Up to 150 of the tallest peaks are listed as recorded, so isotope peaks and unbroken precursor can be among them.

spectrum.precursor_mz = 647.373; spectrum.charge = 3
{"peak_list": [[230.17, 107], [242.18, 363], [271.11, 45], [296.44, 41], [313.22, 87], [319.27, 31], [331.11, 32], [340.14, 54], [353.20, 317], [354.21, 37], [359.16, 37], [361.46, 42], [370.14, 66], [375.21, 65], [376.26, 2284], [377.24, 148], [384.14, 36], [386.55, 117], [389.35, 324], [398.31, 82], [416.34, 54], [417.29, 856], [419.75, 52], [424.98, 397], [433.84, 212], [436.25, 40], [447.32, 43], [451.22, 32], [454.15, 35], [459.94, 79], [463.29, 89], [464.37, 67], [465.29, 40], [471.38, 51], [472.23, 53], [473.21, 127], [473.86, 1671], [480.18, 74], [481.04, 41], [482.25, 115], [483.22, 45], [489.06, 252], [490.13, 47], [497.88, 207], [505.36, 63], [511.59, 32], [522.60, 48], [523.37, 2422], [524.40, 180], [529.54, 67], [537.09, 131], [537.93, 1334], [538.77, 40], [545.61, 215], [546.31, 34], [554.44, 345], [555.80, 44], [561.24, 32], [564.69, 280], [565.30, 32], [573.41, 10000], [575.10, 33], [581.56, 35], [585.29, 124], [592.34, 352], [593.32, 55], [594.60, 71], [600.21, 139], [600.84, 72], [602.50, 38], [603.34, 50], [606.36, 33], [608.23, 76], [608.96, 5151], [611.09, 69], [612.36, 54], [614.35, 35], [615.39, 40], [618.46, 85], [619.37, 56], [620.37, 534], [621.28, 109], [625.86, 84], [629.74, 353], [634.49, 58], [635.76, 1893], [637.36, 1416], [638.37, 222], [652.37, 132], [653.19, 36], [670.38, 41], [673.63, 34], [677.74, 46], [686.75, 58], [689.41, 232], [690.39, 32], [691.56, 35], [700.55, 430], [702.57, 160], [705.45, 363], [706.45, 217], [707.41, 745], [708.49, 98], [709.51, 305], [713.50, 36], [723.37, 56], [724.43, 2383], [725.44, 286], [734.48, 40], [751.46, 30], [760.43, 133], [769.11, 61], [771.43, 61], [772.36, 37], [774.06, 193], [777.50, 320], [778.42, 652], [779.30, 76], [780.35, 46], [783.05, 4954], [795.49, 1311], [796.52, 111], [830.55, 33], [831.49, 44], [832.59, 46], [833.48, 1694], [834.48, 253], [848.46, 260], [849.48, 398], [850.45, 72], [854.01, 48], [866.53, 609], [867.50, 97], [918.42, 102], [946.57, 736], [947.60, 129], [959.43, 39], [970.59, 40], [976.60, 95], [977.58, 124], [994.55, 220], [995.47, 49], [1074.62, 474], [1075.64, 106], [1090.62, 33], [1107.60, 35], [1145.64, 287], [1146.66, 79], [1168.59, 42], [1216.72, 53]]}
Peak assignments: [(376.26, "y1 +K[+229.1629]"), (523.37, "y2 +F"), (637.36, "y3 +N"), (724.43, "y4 +S"), (795.49, "y5 +A"), (866.53, "y6 +A"), (433.84, "y6++"), (994.55, "y7 +Q"), (497.88, "y7++"), (554.44, "y8++ +L"), (592.34, "b3 +[+229.1629]-AYQ"), (705.45, "b4 +L"), (833.48, "b5 +Q"), (417.29, "b5++"), (946.57, "b6 +L"), (473.86, "b6++"), (1074.62, "b7 +Q"), (537.93, "b7++"), (1145.64, "b8 +A"), (573.41, "b8++"), (608.96, "b9++ +A"), (709.51, "b11++ +SN"), (783.05, "b12++ +F"), (620.37, "y3-NH3"), (707.41, "y4-NH3"), (777.50, "y5-H2O"), (778.42, "y5-NH3"), (848.46, "y6-H2O"), (849.48, "y6-NH3"), (700.55, "b11-H2O++"), (377.24, "y1 isotope"), (524.40, "y2 isotope"), (593.32, "b3 isotope"), (621.28, "y3-NH3 isotope"), (638.37, "y3 isotope"), (708.49, "y4-NH3 isotope"), (725.44, "y4 isotope"), (779.30, "y5-NH3 isotope"), (796.52, "y5 isotope"), (834.48, "b5 isotope"), (850.45, "y6-NH3 isotope"), (867.50, "y6 isotope"), (947.60, "b6 isotope"), (995.47, "y7 isotope"), (1075.64, "b7 isotope"), (1146.66, "b8 isotope")]
Peptide call: [+229.1629]-AYQLQLQAASNFK[+229.1629]
Est. probability: 99%
PTMs: a TMT 6/10/11-plex tag on the N-terminus and a TMT 6/10/11-plex tag on K13; Elemental formula: C83[13C]8H144N20[15N]2O24; Calculated monoisotopic mass: 1939.0933 Da; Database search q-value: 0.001; Organism: Homo sapiens; Peptide ends: one end was not made by the enzyme

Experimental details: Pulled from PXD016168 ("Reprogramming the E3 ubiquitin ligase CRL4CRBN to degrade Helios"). Sample species: Homo sapiens. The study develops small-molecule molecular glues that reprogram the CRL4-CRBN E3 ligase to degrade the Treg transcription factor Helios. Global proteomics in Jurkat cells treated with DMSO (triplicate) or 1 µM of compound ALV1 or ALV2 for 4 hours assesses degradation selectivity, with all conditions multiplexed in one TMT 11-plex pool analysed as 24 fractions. Sample conditions: run type: fraction series; strain: Jurkat; material: cells; health: T-cell acute lymphoblastic leukemia cell line; time: 4 hours; tmt channels: vehicle (DMSO) x3, ALV1 1 µM, ALV2 1 µM; fraction: 3. Proteins were cut into peptides with trypsin. Setup: Orbitrap Fusion Lumos, CID. MS2 resolution: low (0.5 m/z tolerance).